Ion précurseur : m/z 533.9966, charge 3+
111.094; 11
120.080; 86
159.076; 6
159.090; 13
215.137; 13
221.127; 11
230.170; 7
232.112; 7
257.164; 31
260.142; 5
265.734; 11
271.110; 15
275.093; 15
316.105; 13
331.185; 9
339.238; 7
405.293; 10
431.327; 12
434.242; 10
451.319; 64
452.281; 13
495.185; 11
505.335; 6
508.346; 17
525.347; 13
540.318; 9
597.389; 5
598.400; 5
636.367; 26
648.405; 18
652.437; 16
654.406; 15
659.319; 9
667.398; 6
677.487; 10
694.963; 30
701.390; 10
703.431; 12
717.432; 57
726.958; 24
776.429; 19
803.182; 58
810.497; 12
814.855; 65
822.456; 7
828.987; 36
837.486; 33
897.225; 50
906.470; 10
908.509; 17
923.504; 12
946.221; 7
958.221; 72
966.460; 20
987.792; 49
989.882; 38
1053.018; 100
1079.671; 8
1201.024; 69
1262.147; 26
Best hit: (+304.21)-SLMWTLLK(+304.21)
Est. probability: 0.90
PTMs: a TMTpro tag on the N-terminus and a TMTpro tag on K8
Theoretical neutral mass: 1598.9715 Da
Precursor error: -2.2 ppm
Intensity explained: 10%
Backbone bonds with an ion: 5 of 7
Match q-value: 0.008
Source protein: Oxysterol-binding protein-related protein 5 (OSBPL5, Q9H0X9)
Precursor neutral mass: 1598.968 Da
Interpreted peaks:
451.32  y1 +K(+304.21)
677.49  y3 +LL
505.34  b2 +(+304.21)-SL
636.37  b3 +M
822.46  b4 +W
923.50  b5 +T
159.09  imm(W)

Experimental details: Sampled organism(s): Homo sapiens. Experimental condition: run type: fraction series; material: spinal cord tissue; extract: high-pH reversed-phase peptide fraction; fraction: 57. Proteins were cut into peptides with trypsin. Instrument: Orbitrap Astral; fragmentation: HCD.